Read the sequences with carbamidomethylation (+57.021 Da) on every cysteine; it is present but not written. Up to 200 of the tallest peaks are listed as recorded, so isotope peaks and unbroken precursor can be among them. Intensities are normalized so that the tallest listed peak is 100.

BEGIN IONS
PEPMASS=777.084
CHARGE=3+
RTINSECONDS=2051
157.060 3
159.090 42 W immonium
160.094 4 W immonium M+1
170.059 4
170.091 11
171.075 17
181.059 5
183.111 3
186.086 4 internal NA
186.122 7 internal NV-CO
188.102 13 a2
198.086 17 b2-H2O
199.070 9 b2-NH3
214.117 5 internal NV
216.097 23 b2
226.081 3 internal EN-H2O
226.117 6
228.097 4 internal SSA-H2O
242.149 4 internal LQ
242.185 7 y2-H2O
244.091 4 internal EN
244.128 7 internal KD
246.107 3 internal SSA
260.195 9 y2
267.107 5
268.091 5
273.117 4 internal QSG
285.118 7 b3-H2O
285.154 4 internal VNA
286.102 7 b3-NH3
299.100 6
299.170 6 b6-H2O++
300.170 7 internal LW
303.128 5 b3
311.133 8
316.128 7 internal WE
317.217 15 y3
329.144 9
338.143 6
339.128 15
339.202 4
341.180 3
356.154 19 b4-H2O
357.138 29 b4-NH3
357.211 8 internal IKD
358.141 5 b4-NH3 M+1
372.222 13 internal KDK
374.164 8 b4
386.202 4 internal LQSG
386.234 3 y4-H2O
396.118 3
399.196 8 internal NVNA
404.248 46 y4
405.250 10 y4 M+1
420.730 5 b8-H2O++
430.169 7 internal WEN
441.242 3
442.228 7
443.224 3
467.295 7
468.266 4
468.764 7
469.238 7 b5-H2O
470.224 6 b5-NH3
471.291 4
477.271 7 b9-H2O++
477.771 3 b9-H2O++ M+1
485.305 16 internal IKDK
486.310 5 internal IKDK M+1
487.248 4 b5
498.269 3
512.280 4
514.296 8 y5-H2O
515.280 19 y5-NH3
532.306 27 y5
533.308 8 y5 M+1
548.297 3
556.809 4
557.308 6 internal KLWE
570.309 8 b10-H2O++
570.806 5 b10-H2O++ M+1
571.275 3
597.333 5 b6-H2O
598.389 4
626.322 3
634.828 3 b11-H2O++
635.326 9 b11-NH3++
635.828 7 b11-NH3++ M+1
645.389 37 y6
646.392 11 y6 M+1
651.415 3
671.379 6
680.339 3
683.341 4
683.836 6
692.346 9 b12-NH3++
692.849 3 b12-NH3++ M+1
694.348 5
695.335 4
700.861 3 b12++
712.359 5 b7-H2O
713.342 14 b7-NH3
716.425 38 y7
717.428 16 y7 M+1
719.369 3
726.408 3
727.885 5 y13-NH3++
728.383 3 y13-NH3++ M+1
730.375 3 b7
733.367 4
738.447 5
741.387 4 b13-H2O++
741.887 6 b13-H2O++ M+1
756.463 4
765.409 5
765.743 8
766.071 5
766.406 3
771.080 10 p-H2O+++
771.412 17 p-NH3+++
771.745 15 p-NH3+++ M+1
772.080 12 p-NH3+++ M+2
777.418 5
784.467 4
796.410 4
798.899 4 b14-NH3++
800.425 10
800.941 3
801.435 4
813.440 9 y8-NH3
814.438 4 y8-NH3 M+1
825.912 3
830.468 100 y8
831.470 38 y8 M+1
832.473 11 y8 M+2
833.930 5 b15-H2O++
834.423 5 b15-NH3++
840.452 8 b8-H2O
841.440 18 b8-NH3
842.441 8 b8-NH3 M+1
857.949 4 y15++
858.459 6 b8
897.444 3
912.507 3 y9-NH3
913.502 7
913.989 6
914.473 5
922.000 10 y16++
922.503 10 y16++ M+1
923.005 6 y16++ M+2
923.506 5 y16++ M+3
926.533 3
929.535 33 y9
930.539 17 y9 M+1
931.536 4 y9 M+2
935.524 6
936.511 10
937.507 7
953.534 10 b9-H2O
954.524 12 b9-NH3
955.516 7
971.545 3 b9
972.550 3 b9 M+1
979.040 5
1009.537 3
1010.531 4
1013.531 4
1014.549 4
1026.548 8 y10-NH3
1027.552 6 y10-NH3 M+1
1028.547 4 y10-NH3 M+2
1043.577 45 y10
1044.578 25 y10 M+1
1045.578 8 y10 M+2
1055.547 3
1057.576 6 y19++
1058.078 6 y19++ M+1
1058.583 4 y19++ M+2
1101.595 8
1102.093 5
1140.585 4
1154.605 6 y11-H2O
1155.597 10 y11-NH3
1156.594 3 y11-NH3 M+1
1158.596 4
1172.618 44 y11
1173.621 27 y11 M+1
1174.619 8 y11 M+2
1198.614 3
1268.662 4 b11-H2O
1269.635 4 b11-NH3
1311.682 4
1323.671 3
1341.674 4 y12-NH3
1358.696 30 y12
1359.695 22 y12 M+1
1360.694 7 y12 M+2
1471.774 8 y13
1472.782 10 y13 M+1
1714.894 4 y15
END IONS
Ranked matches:
* QSSAIKDKLWENVNALQSGLK (confidence 0.99)
Modified residues: none
Molecular formula: C102H169N29O33
Theoretical neutral mass: 2328.2438 Da
Share of listed intensity explained: 78%
Backbone bonds with an ion: 18 of 20
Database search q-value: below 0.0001
Source protein: 8-amino-7-oxononanoate synthase (Fjoh_2419, A5FH75)

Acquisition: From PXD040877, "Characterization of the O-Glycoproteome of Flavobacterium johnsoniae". The sample originates from Flavobacterium johnsoniae UW101. Sample details: strain: UW101; material: soluble fraction; extract: SDS-PAGE gel bands, trypsin digest. Enzymatic digestion was performed using trypsin. The instrument in this experiment was Orbitrap Fusion Lumos.